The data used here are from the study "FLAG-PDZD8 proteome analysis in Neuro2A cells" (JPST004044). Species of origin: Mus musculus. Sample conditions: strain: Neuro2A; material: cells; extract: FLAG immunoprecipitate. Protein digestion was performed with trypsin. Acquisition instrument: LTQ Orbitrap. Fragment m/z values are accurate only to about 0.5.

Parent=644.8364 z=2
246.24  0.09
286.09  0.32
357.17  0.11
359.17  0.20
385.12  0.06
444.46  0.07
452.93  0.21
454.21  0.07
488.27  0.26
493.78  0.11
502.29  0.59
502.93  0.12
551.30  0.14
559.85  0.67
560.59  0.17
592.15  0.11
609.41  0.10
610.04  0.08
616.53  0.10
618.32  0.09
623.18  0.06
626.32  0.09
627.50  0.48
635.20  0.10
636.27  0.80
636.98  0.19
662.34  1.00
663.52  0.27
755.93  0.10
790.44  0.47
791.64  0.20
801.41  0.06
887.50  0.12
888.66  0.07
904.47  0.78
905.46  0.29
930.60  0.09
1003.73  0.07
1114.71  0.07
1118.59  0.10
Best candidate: GLDVNKC(+71.04)EIAR
How sure: 0.90
Alternatives: none
Mods: propionamide on C7 | Molecular formula: C53H93N17O18S | Monoisotopic mass: 1287.6605 Da | Precursor mass error: -1.8 ppm | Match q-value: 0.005 | Source protein: Coronin-1C (Coro1c, Q9WUM4) | Species: Mus musculus | Precursor neutral mass: 1287.658 Da
Explained peaks:
246.24 y2
359.17 y3
488.27 y4
662.34 y5
790.44 y6
904.47 y7
452.93 y7^2
1003.73 y8
502.29 y8^2
1118.59 y9
559.85 y9^2
616.53 y10^2
286.09 b3
385.12 b4
627.50 b6
801.41 b7
1114.71 b10
887.50 y7-17
609.41 b6-18
357.17 a4
636.27 prec-18^2
663.52 y5 M+1
791.64 y6 M+1
888.66 y7-17 M+1
905.46 y7 M+1